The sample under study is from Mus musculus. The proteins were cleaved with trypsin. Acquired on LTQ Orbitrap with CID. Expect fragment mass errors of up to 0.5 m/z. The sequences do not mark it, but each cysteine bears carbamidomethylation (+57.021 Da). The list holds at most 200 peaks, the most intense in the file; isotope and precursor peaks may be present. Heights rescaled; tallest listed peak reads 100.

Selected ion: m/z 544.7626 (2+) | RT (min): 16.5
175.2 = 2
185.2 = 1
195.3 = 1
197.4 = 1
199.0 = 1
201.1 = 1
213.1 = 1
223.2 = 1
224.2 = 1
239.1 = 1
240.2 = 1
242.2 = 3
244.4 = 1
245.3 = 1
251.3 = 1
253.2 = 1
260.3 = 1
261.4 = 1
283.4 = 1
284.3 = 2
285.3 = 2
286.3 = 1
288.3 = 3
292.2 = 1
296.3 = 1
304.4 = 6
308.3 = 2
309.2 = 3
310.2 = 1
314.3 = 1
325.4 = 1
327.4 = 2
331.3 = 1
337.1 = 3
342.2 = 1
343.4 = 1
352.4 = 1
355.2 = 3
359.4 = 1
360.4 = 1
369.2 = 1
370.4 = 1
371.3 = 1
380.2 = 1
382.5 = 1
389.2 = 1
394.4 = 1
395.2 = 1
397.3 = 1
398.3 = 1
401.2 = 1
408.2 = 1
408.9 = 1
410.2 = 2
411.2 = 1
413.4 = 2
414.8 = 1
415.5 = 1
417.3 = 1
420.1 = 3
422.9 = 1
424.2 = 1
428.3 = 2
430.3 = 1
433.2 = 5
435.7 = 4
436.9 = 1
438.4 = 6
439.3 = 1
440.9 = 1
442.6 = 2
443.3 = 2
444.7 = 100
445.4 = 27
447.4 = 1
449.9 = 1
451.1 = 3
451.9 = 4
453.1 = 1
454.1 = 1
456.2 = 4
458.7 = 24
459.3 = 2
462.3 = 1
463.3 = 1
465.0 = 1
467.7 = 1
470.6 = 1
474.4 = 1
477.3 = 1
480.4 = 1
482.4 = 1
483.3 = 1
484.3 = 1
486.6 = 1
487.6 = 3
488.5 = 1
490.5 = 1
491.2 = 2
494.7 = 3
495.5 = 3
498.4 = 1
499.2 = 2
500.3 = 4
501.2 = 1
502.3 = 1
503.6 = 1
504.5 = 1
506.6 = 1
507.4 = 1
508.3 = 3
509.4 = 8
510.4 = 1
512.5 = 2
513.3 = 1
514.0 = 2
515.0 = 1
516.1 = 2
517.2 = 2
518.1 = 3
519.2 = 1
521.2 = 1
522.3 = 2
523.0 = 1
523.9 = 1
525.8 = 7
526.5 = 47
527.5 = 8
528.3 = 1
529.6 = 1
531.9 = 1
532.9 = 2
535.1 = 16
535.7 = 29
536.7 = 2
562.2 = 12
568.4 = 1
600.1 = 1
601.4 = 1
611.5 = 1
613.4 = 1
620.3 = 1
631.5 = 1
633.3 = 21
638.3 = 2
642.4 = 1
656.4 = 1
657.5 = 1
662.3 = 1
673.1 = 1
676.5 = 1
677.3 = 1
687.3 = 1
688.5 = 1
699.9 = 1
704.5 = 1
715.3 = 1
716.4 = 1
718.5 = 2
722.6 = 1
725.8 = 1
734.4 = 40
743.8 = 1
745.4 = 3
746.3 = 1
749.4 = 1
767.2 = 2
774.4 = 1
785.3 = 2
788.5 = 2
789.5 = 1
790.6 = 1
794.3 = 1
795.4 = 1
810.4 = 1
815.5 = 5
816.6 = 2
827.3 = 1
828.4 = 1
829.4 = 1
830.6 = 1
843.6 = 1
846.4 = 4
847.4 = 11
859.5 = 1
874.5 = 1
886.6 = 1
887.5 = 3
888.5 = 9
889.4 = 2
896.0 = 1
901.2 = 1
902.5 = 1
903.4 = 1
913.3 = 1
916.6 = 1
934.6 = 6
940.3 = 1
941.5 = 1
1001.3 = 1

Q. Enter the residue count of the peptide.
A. Length: 10 residues.

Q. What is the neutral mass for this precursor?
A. From (m/z − 1.00728) × 2 we get 1087.511 Da.

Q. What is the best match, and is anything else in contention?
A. GPSLTAEEER
Est. probability: 0.99

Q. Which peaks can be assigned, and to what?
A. 175.2 y1, 242.2 b3, 355.2 b4, 433.2 y3, 456.2 b5, 458.7 y8-H2O²⁺, 535.7 parent-H2O²⁺, 562.2 y4, 633.3 y5, 734.4 y6, 847.4 y7

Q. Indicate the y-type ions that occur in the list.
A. y1, y3, y4, y5, y6 and y7.

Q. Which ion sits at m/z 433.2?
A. That's y3 at m/z 433.2, in other words the last 3 residues (EER), charge 1+.

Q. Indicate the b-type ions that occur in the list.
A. b3, b4 and b5.